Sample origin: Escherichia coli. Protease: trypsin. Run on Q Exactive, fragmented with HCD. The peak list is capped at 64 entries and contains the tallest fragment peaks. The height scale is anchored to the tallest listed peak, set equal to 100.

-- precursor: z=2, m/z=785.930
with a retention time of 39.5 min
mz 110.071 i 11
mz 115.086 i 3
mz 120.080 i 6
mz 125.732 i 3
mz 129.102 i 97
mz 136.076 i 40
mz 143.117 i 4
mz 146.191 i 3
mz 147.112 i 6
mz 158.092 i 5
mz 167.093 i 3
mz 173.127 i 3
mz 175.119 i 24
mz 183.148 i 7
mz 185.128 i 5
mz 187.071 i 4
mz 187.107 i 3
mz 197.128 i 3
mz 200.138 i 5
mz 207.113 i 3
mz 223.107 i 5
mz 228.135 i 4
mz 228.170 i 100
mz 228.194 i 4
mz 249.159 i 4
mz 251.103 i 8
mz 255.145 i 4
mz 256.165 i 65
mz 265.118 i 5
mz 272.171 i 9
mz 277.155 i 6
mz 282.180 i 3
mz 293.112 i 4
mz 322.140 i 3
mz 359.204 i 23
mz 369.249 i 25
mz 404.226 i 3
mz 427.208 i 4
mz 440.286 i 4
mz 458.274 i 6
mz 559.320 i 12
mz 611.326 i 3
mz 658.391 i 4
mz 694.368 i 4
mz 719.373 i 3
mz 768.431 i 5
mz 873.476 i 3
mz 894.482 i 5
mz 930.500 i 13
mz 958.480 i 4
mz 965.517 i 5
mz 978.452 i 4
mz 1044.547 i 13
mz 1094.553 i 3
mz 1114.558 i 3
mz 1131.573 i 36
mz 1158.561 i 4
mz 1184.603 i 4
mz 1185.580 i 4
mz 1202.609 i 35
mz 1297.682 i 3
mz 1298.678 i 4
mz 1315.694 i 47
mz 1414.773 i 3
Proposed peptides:
- [+57.0215]-VVLASNGSQVTVSPR (confidence 85%)
Modified residues: carbamidomethylation on the N-terminus
Formula: C66H115N21O23
Theoretical neutral mass: 1569.8475 Da
Matched intensity: 76%
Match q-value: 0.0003
Source protein: Outer membrane lipoprotein SlyB (slyB, P0A906)
Position in protein: 141-155
Protein's organism: Escherichia coli
Measured neutral mass: 1569.845 Da
Order not shown by the fragments: S8-Q9
Fragment ions: 175.119 (y1+), 272.171 (y2+), 359.204 (y3+), 458.274 (y4+), 559.320 (y5+), 658.391 (y6+), 873.476 (y8+), 930.500 (y9+), 1044.547 (y10+), 1131.573 (y11+), 1202.609 (y12+), 1315.694 (y13+), 1414.773 (y14+), 256.165 (b2+), 369.249 (b3+), 440.286 (b4+), 158.092 (y1-NH3+), 255.145 (y2-NH3+), 768.431 (y7-H2O+), 1114.558 (y11-NH3+), 1184.603 (y12-H2O+), 1185.580 (y12-NH3+), 1297.682 (y13-H2O+), 1298.678 (y13-NH3+), 129.102 (a1+), 228.170 (a2+), 185.128 (int(LA)), 187.107 (int(VS)), 200.138 (int(QV-CO)), 228.135 (int(QV))